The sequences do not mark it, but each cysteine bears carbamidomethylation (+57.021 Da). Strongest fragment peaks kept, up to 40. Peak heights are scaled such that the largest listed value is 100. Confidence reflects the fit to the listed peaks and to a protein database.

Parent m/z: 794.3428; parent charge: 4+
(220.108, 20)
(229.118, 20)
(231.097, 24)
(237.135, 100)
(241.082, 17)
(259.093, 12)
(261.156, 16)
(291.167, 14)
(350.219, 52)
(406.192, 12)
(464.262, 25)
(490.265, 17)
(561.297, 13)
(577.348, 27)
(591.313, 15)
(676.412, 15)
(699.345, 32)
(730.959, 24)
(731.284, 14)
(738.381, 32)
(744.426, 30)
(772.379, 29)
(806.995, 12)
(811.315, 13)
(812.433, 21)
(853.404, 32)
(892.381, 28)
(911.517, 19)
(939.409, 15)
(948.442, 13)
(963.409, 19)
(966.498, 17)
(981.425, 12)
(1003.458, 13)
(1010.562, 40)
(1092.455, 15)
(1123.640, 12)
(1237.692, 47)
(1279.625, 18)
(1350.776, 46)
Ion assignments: y3 +GGK = 261.16 | y5 +TQ = 490.27 | y6 +T = 591.31 | y7 +F = 738.38 | y8 +D = 853.40 | y9 +I = 966.50 | y12 +PTD = 1279.63 | b2 +EE = 259.09 | b8 = 811.32 | b10 +VA = 981.43 | b2-H2O = 241.08 | b9-H2O = 892.38 | b10-H2O = 963.41 | b11-H2O = 1092.46 | a2 = 231.10
Peptide call: EETGAHADVAEAQEYQQPTDIDFTTQGGK with a calcium ion in place of two protons (+37.947 Da) (unlocalised)
Chance of being right: 0.40
Precursor neutral mass: 3173.342 Da

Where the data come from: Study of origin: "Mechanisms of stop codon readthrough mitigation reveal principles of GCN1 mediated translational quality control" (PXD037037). Organisms in this study: Caenorhabditis elegans and Homo sapiens. Protease used: trypsin. Instrument and fragmentation method: Q Exactive HF, HCD.